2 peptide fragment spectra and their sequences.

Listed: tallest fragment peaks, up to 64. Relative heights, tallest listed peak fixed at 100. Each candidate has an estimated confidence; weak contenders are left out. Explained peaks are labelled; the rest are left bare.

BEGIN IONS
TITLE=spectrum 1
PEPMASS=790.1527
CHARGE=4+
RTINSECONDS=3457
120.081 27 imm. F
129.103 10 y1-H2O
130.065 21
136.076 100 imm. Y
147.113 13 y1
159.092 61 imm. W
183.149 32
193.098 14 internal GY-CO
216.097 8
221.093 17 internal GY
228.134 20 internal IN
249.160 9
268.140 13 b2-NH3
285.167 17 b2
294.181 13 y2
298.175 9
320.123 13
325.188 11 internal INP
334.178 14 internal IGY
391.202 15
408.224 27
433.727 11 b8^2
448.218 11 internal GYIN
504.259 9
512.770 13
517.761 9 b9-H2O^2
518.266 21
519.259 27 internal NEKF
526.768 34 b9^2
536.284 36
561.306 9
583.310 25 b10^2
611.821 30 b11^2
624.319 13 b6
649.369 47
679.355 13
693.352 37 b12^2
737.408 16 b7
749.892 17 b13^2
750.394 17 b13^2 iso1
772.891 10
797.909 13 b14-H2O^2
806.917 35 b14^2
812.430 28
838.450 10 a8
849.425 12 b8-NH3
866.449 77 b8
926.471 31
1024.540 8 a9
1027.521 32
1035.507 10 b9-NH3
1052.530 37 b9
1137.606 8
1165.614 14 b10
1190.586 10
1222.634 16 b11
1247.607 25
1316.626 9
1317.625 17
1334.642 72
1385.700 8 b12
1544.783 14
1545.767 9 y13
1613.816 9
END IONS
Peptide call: QRPGQGLEWIGYINPGNGYTKYNEKFK
How sure: 0.90
Precursor error: +1.1 ppm
Measured neutral mass: 3156.582 Da

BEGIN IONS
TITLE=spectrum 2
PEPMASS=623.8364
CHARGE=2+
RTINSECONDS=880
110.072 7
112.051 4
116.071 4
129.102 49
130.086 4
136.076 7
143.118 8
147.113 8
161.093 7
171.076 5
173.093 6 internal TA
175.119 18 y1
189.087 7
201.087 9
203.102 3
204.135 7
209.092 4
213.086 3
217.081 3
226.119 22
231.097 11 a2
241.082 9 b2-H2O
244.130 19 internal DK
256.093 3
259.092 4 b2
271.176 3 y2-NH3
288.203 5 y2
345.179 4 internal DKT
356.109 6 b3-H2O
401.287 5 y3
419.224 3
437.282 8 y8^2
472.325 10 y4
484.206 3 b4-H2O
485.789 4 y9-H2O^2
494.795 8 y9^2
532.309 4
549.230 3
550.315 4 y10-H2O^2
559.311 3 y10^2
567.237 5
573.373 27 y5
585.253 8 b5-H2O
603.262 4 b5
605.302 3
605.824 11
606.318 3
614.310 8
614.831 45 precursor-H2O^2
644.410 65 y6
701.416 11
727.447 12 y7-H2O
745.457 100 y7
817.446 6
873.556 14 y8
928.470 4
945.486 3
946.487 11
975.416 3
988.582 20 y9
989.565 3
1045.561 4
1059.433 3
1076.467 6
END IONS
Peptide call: EEDKTATAILR
How sure: 0.99
Precursor error: +1.4 ppm
Organism: Saccharomyces cerevisiae
Measured neutral mass: 1245.658 Da

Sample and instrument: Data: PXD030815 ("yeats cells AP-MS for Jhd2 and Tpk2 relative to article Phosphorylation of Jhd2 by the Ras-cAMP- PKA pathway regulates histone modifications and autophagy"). In terms of species, the sample is from Saccharomyces cerevisiae. The sample: material: affinity-purified protein complexes from cell lysate; medium: YPD rich medium; time: grown to OD600 1.0; extract: anti-FLAG or IgG bead affinity purification, on-bead trypsin digest. The proteins underwent trypsin digestion. The instrument was Q Exactive HF, and the fragmentation method was HCD.